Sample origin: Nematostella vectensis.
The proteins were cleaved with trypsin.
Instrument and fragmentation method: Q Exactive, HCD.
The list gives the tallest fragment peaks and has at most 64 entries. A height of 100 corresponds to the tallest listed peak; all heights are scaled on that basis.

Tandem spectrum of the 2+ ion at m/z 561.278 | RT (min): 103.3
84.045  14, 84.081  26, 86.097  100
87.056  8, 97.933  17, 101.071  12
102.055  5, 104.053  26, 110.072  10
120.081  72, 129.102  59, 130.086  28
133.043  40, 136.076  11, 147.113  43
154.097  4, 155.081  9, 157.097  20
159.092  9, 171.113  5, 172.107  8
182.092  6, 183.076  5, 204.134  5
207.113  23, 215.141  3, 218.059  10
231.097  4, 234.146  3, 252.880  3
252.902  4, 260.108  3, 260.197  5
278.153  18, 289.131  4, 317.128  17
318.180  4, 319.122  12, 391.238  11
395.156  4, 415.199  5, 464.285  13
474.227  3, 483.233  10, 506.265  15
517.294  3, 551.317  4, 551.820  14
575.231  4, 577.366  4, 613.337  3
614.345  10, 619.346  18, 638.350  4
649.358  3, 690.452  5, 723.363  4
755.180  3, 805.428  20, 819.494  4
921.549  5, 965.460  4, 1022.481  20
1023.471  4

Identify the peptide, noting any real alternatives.
VGC(+57.02)WLDIMK, probability 0.99

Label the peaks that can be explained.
{"L/I immonium": 86.097, "a2": 129.102, "y1": 147.113, "C(cam) immonium": 133.043, "y1-NH3": 130.086, "M immonium": 104.053, "K-NH3 immonium": 84.081, "y8": 1022.481, "b2": 157.097, "y6": 805.428, "y5": 619.346, "y2": 278.153, "b3": 317.128, "y4": 506.265, "y3": 391.238, "int(GC(+57.02))": 218.059, "y7++": 483.233, "W immonium": 159.092, "int(WLD)": 415.199, "y7": 965.460, "a3": 289.131, "int(C(+57.02)WLD)": 575.231, "y7-H2O++": 474.227}